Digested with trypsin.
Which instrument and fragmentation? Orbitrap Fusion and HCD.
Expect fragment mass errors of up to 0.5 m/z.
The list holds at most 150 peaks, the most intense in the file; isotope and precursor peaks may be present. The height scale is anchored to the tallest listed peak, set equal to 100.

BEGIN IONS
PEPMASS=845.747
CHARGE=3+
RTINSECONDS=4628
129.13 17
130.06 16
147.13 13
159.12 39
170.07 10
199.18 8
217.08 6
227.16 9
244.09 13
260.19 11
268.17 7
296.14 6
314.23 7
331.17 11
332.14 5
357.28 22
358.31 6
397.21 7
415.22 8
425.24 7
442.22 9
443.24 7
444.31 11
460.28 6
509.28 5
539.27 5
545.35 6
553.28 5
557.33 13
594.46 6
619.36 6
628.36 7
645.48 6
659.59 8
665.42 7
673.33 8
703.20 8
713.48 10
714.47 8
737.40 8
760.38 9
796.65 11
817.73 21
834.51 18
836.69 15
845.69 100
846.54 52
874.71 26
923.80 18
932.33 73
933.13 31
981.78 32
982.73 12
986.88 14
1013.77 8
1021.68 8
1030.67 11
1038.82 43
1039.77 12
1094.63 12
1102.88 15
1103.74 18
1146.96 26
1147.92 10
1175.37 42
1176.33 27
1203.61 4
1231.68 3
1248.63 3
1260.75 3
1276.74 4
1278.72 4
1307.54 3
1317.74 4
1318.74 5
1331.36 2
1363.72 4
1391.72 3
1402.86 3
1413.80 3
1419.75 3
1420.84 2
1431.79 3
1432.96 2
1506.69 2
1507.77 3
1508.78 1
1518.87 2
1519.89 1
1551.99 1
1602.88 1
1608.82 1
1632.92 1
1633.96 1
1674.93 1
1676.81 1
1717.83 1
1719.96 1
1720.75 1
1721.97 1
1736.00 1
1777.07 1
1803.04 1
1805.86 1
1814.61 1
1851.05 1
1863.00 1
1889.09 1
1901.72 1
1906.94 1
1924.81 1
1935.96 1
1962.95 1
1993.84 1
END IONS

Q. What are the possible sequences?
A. WGSENVDDNNQLFRFPATSPLK
P(correct): 99%

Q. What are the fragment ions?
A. 932.33 -> y16²⁺ | 1038.82 -> y18²⁺ | 1175.37 -> y21²⁺ | 159.12 -> W immonium | 981.78 -> y17²⁺ | 874.71 -> y15²⁺ | 1146.96 -> y20²⁺ | 357.28 -> y3 | 129.13 -> y1-H2O | 1102.88 -> y19²⁺ | 986.88 -> b17-H2O²⁺ | 147.13 -> y1 | 244.09 -> b2 | 557.33 -> b5-NH3 or b10-H2O²⁺ | 331.17 -> b3 | 260.19 -> y2 | 444.31 -> y4 | 713.48 -> y7 | 442.22 -> b4-H2O | 703.20 -> y12²⁺ | 673.33 -> b6 | 358.31 -> y3 13C | 545.35 -> y5 | 460.28 -> b4 | 1276.74 -> y11 | 1518.87 -> y13 | 1519.89 -> y13 13C | 1632.92 -> y14 | 1633.96 -> y14 13C | 1863.00 -> y16